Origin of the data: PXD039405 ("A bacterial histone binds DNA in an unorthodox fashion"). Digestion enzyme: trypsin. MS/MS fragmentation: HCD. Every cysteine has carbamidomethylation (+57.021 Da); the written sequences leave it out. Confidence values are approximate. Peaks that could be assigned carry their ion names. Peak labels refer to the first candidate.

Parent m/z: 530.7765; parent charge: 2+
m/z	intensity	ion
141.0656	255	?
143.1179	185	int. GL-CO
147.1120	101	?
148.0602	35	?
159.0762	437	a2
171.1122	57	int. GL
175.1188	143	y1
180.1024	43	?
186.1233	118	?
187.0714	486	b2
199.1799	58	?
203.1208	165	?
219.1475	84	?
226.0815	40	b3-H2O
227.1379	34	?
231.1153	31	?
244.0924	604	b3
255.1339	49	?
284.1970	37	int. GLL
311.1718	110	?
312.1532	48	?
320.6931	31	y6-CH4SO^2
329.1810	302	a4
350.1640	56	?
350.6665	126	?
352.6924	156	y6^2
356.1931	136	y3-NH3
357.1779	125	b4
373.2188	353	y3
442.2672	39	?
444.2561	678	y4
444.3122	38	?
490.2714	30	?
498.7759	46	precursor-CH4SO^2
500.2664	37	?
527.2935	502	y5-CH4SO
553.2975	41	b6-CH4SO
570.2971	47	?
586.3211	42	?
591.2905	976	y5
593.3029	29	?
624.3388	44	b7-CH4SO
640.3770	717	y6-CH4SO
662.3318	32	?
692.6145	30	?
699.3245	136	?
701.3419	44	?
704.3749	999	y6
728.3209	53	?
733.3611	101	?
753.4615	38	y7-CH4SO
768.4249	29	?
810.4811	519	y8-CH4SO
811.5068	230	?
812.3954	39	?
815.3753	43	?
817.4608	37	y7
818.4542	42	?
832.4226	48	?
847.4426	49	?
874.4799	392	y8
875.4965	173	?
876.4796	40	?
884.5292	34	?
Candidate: GEGLLM[Oxidation]APTR, 99%
Mods: oxidation on M6 | Theoretical neutral mass: 1059.5383 Da | Backbone bonds with an ion: 7 of 9 | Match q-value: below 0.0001